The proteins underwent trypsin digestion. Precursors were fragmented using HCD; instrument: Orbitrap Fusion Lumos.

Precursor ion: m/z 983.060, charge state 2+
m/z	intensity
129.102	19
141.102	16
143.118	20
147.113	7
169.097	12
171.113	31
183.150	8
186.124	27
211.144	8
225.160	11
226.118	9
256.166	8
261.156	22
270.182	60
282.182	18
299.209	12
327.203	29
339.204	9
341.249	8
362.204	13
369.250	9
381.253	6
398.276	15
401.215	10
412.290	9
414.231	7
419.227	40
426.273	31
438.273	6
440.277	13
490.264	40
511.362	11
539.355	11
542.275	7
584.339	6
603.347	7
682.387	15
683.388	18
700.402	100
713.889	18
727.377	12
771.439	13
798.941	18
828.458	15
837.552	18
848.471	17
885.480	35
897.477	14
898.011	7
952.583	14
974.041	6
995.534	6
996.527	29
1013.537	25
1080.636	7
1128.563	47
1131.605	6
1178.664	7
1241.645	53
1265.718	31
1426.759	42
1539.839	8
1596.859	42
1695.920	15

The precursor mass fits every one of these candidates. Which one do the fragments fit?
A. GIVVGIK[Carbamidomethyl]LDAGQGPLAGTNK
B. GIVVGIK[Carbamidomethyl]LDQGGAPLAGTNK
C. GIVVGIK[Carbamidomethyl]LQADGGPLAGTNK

GIVVGIK[Carbamidomethyl]LDQGGAPLAGTNK (B). In terms of matched b and y ions, the counts are 28 for A, 30 for B and 24 for C.

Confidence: 0.90
Peak labels: y(1) = 147.113 | y(2) = 261.156 | y(3) = 362.204 | y(4) = 419.227 | y(5) = 490.264 | y(6) = 603.347 | y(7) = 700.402 | y(8) = 771.439 | y(9) = 828.458 | y(10) = 885.480 | y(11) = 1013.537 | y(12) = 1128.563 | y(13) = 1241.645 | y(14) = 1426.759 | y(14)^2+ = 713.889 | y(15) = 1539.839 | y(16) = 1596.859 | y(16)^2+ = 798.941 | y(17) = 1695.920 | y(17)^2+ = 848.471 | y(18)^2+ = 898.011 | b(2) = 171.113 | b(3) = 270.182 | b(4) = 369.250 | b(5) = 426.273 | b(6) = 539.355 | b(8) = 837.552 | b(9) = 952.583 | b(10) = 1080.636 | b(13) = 1265.718 | y(1)-H2O = 129.102 | y(4)-H2O = 401.215 | y(7)-H2O = 682.387 | y(11)-H2O = 995.534 | y(11)-NH3 = 996.527 | a(2) = 143.118 | a(5) = 398.276 | a(6) = 511.362 | prec-H2O^2+ = 974.041 | int AP-CO = 141.102 | int AP = 169.097 | int PL-CO = 183.150 | int PL = 211.144 | int GAP = 226.118 | int VVG = 256.166 | int APL = 282.182 | int IK[Carbamidomethyl] = 299.209 | int GAPL = 339.204 | int IK[Carbamidomethyl]L = 412.290